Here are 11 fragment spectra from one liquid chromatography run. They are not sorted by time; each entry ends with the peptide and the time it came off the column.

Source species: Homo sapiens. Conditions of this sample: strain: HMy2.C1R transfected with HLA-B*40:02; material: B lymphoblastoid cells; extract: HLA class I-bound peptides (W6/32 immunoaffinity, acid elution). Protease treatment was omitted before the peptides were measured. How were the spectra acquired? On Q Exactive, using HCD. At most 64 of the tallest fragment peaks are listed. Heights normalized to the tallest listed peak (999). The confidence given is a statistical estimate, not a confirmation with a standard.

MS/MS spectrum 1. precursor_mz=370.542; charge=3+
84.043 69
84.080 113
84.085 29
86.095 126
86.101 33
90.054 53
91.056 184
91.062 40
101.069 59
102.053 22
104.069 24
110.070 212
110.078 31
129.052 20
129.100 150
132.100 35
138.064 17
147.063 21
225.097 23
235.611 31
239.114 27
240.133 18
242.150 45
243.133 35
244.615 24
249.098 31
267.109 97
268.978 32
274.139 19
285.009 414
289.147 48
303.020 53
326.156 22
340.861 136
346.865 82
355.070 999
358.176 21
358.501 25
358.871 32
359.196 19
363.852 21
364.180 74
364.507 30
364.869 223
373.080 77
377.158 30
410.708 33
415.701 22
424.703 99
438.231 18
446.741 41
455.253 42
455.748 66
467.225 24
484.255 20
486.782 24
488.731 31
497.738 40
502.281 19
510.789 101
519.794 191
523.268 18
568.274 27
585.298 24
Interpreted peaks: 90.054 [y1] | 486.782 [y8^2] | 267.109 [b2] | 446.741 [b7^2] | 510.789 [b8^2] | 249.098 [b2-H2O] | 438.231 [b7-NH3^2] | 239.114 [a2] | 364.869 [precursor-NH3^3] | 84.043 [immonium E-H2O] | 84.080 [immonium K-NH3] | 86.095 [immonium L/I] | 102.053 [immonium E] | 110.070 [immonium H]
Best match: HERARIEKA
Match confidence: 85%
Also possible: anything else (prob. 15%)
RT (min): 10.3

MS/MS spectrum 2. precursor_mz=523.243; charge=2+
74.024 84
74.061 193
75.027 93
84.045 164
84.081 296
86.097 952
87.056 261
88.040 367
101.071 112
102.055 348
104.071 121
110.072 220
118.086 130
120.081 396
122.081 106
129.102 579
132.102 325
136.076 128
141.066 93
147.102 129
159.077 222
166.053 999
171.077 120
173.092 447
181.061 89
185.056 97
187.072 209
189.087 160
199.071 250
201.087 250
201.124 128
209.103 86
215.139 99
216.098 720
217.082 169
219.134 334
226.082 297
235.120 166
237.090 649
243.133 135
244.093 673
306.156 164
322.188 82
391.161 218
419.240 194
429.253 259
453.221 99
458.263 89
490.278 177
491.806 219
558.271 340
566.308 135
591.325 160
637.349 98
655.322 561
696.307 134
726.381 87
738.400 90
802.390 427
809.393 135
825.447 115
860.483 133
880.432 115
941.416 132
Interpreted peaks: 166.053 [y1] | 237.090 [y2] | 558.271 [y5] | 655.322 [y6] | 802.390 [y7] | 244.093 [b2] | 391.161 [b3] | 696.307 [b6] | 809.393 [b7] | 880.432 [b8] | 173.092 [y2-CH4SO] | 591.325 [y6-CH4SO] | 226.082 [b2-H2O] | 87.056 [a1] | 216.098 [a2] | 209.103 [internal HA] | 235.120 [internal PH] | 306.156 [internal PHA] | 322.188 [internal HAI] | 419.240 [internal PHAI] | 453.221 [internal FPHA] | 490.278 [internal PHAIA] | 84.045 [immonium E-H2O] | 86.097 [immonium L/I] | 102.055 [immonium E] | 110.072 [immonium H] | 120.081 [immonium F]
Best match: NEFPHAIAM[+15.9949]
Match confidence: 99%
RT (min): 51.2

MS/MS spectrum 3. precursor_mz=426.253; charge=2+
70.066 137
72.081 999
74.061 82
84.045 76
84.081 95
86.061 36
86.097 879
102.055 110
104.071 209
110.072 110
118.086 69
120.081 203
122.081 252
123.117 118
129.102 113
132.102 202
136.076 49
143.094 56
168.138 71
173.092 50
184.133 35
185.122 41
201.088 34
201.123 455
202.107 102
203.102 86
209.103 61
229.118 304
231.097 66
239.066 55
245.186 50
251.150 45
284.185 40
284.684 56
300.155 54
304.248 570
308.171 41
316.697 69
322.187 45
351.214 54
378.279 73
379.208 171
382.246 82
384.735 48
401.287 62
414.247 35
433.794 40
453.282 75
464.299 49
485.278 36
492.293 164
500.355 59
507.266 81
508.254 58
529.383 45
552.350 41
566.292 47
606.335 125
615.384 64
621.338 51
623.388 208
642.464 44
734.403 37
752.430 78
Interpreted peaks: 132.102 [y1] | 245.186 [y2] | 382.246 [y3] | 453.282 [y4] | 552.350 [y5] | 623.388 [y6] | 752.430 [y7] | 229.118 [b2] | 300.155 [b3] | 201.123 [a2] | 173.092 [internal EA-CO] | 201.088 [internal EA] | 209.103 [internal AH] | 251.150 [internal HI] | 308.171 [internal VAH] | 322.187 [internal AHI] | 379.208 [internal AVAH] | 72.081 [immonium V] | 84.045 [immonium E-H2O] | 86.097 [immonium L/I] | 102.055 [immonium E] | 110.072 [immonium H]
Best match: VEAVAHIL
Match confidence: 99%
Probable second peptide in the scan: REKVFDVIIR (3+), giving 401.287 [y3] | 414.247 [b3] | 500.355 [y4] | 615.384 [y5]
RT (min): 61.3

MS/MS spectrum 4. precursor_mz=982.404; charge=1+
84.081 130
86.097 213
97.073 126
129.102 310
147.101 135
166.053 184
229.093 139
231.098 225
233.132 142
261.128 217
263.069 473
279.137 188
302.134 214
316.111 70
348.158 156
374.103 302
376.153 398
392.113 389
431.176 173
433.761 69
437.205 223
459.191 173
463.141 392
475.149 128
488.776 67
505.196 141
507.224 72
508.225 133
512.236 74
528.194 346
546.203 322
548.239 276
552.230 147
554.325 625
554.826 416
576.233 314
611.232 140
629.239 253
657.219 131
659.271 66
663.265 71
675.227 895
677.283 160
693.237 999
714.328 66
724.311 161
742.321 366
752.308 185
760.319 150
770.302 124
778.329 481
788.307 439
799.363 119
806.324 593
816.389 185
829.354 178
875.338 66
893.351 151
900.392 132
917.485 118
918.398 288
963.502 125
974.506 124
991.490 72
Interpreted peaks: 437.205 [y4] | 552.230 [y5] | 752.308 [y7] | 231.098 [b2] | 302.134 [b3] | 431.176 [b4] | 546.203 [b5] | 693.237 [b6] | 806.324 [b7] | 893.351 [b8] | 663.265 [y6-H2O] | 528.194 [b5-H2O] | 629.239 [b6-CH4SO] | 675.227 [b6-H2O] | 742.321 [b7-CH4SO] | 788.307 [b7-H2O] | 829.354 [b8-CH4SO] | 875.338 [b8-H2O] | 778.329 [a7] | 918.398 [precursor-CH4SO] | 316.111 [internal AED] | 348.158 [internal M[+15.9949]IS] | 374.103 [internal EDM[+15.9949]-H2O] | 376.153 [internal DM[+15.9949]I] | 392.113 [internal EDM[+15.9949]] | 505.196 [internal EDM[+15.9949]I] | 86.097 [immonium L/I]
Best match: TEAEDM[+15.9949]ISA
Match confidence: 99%
RT (min): 38.2

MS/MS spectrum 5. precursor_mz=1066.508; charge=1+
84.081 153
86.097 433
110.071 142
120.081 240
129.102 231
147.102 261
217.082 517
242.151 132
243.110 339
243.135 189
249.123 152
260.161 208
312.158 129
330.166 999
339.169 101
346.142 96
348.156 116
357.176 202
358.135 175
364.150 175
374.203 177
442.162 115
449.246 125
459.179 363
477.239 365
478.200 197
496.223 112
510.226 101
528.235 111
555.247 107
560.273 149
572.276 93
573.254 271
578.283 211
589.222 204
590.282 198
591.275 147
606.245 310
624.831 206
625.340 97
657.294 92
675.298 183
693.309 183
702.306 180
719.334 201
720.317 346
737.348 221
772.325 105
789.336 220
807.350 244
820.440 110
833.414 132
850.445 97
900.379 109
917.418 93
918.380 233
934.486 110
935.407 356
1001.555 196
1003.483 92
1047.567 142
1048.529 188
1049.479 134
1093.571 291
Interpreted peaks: 260.161 [y2] | 374.203 [y3] | 590.282 [y5] | 737.348 [y6] | 217.082 [b2] | 330.166 [b3] | 477.239 [b4] | 578.283 [b5] | 693.309 [b6] | 807.350 [b7] | 935.407 [b8] | 242.151 [y2-H2O] | 573.254 [y5-NH3] | 719.334 [y6-H2O] | 720.317 [y6-NH3] | 833.414 [y7-NH3] | 560.273 [b5-H2O] | 675.298 [b6-H2O] | 789.336 [b7-H2O] | 918.380 [b8-NH3] | 1049.479 [precursor-NH3] | 243.110 [internal NQ] | 243.135 [internal EI] | 249.123 [internal FT] | 346.142 [internal FTD-H2O] | 358.135 [internal DNQ] | 364.150 [internal FTD] | 86.097 [immonium L/I] | 120.081 [immonium F]
Best match: SEIFTDNQI
Match confidence: 99%
RT (min): 72.5

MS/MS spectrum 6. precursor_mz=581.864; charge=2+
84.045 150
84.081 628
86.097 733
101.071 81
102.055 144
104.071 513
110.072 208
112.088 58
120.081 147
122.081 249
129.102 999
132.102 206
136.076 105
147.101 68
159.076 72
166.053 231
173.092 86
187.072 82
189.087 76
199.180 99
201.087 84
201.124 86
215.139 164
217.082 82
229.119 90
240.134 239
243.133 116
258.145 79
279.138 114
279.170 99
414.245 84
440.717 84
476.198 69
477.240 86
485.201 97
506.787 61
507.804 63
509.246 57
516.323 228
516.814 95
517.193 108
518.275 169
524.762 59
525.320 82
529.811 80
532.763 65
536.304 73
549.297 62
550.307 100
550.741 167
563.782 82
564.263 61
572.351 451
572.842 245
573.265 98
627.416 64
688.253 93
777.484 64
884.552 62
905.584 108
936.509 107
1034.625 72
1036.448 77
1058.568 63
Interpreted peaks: 132.102 [y1] | 279.170 [y2] | 536.304 [y4] | 777.484 [y6] | 905.584 [y7] | 1034.625 [y8] | 258.145 [b2] | 627.416 [b5] | 884.552 [b7] | 516.323 [b8^2] | 240.134 [b2-H2O] | 507.804 [b8-NH3^2] | 84.045 [immonium E-H2O] | 84.081 [immonium K-NH3] | 86.097 [immonium L/I] | 102.055 [immonium E] | 120.081 [immonium F]
Best match: KEKKIKEFL
Match confidence: 99%
RT (min): 35.4

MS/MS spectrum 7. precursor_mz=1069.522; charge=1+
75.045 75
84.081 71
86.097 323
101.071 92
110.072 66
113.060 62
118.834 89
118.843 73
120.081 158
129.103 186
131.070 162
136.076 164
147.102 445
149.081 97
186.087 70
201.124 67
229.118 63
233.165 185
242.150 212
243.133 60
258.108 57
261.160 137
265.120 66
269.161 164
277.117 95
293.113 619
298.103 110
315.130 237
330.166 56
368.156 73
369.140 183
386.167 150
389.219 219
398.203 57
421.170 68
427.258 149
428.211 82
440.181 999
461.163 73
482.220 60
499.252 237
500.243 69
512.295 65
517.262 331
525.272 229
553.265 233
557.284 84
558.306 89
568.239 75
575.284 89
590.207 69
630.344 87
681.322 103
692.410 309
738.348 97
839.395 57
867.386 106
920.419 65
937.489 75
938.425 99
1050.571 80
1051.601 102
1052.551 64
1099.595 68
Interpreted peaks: 517.262 [y5] | 630.344 [y6] | 293.113 [b2] | 440.181 [b3] | 553.265 [b4] | 681.322 [b5] | 738.348 [b6] | 867.386 [b7] | 938.425 [b8] | 499.252 [y5-H2O] | 920.419 [b8-H2O] | 265.120 [a2] | 525.272 [a4] | 839.395 [a7] | 186.087 [internal QG] | 233.165 [internal FI-CO] | 242.150 [internal IQ] | 258.108 [internal GEA] | 261.160 [internal FI] | 277.117 [internal EF] | 315.130 [internal QGE] | 386.167 [internal QGEA] | 389.219 [internal FIQ] | 428.211 [internal IQGE] | 86.097 [immonium L/I] | 101.071 [immonium Q] | 120.081 [immonium F] | 136.076 [immonium Y]
Best match: YEFIQGEAL
Match confidence: 99%
RT (min): 83.7

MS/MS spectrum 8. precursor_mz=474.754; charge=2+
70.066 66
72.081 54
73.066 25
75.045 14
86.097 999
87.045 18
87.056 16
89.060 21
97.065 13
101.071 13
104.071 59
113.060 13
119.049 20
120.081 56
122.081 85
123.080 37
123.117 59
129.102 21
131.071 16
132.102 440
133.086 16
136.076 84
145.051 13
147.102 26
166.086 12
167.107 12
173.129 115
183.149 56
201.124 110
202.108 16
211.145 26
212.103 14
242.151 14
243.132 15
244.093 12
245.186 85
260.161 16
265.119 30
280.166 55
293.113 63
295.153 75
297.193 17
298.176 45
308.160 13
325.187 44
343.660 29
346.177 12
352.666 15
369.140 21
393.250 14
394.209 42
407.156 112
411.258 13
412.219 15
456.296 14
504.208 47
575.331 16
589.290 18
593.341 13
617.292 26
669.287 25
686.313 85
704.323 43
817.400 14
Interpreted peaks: 132.102 [y1] | 245.186 [y2] | 293.113 [b2] | 407.156 [b3] | 504.208 [b4] | 617.292 [b5] | 704.323 [b6] | 817.400 [b7] | 686.313 [b6-H2O] | 265.119 [a2] | 173.129 [internal IS-CO] | 183.149 [internal PI-CO] | 201.124 [internal IS] | 211.145 [internal PI] | 212.103 [internal NP] | 244.093 [internal EN] | 280.166 [internal PIS-H2O] | 298.176 [internal PIS] | 325.187 [internal NPI] | 411.258 [internal PISL] | 412.219 [internal NPIS] | 70.066 [immonium P] | 86.097 [immonium L/I] | 87.056 [immonium N] | 136.076 [immonium Y]
Best match: YENPISLL
Match confidence: 99%
RT (min): 100.5

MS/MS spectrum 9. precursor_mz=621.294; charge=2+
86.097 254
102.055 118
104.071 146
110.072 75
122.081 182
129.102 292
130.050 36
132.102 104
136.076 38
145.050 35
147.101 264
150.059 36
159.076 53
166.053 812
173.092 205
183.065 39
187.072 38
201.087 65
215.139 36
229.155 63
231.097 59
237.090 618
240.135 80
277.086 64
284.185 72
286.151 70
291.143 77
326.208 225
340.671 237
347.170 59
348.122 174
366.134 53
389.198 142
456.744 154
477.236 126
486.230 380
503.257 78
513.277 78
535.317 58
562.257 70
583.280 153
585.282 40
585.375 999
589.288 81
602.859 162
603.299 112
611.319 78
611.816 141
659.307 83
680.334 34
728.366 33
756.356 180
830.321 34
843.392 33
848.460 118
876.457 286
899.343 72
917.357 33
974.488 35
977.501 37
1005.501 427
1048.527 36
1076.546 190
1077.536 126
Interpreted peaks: 166.053 [y1] | 237.090 [y2] | 366.134 [y3] | 562.257 [y5] | 659.307 [y6] | 756.356 [y7] | 286.151 [b2] | 486.230 [b4] | 583.280 [b5] | 680.334 [b6] | 340.671 [b6^2] | 389.198 [b7^2] | 876.457 [b8] | 1005.501 [b9] | 503.257 [b9^2] | 1076.546 [b10] | 173.092 [y2-CH4SO] | 348.122 [y3-H2O] | 848.460 [a8] | 977.501 [a9] | 201.087 [internal EA] | 102.055 [immonium E]
Best match: REAEPPPVEAM[+15.9949]
Match confidence: 99%
RT (min): 33.5

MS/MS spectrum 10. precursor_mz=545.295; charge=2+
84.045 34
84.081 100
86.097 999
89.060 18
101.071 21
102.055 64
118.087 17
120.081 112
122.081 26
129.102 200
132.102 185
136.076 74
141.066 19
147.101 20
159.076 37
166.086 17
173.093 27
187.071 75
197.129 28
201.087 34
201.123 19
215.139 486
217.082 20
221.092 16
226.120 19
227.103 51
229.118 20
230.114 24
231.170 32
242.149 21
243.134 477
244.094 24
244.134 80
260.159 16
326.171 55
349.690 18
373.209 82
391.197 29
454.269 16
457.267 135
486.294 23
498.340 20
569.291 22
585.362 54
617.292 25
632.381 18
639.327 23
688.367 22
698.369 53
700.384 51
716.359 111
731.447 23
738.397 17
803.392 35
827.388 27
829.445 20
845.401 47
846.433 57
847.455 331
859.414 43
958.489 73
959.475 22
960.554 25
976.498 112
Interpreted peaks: 132.102 [y1] | 231.170 [y2] | 457.267 [y4] | 585.362 [y5] | 700.384 [y6] | 847.455 [y7] | 976.498 [y8] | 243.134 [b2] | 859.414 [b7] | 958.489 [b8] | 829.445 [y7-H2O] | 959.475 [y8-NH3] | 215.139 [a2] | 201.123 [internal EV-CO] | 227.103 [internal PE] | 229.118 [internal EV] | 326.171 [internal PEV] | 391.197 [internal FDK] | 454.269 [internal KPEV] | 84.045 [immonium E-H2O] | 84.081 [immonium K-NH3] | 86.097 [immonium L/I] | 102.055 [immonium E] | 120.081 [immonium F]
Best match: IEFDKPEVL
Match confidence: 99%
RT (min): 73.5

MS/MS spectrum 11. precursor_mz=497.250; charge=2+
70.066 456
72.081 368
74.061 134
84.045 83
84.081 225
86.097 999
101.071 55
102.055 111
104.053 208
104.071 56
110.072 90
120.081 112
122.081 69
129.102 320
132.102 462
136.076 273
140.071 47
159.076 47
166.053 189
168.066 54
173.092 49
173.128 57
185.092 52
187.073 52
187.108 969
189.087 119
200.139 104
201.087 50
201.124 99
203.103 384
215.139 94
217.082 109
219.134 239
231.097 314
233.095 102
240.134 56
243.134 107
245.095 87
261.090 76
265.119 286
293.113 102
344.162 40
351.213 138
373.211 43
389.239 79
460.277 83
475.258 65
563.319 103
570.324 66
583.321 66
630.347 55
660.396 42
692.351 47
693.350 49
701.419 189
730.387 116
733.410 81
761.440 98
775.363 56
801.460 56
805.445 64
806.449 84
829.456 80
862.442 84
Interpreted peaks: 132.102 [y1] | 219.134 [y2] | 733.410 [y7] | 261.090 [b2] | 775.363 [b7] | 201.124 [y2-H2O] | 233.095 [a2] | 84.045 [immonium E-H2O] | 84.081 [immonium K-NH3] | 86.097 [immonium L/I] | 102.055 [immonium E] | 104.053 [immonium M]
Best match: MEEKGSISL
Match confidence: 90%
Probable second peptide in the scan: TETSIAKEL (2+), giving 231.097 [b2] | 389.239 [y3] | 460.277 [y4] | 660.396 [y6] | 761.440 [y7]
RT (min): 51.6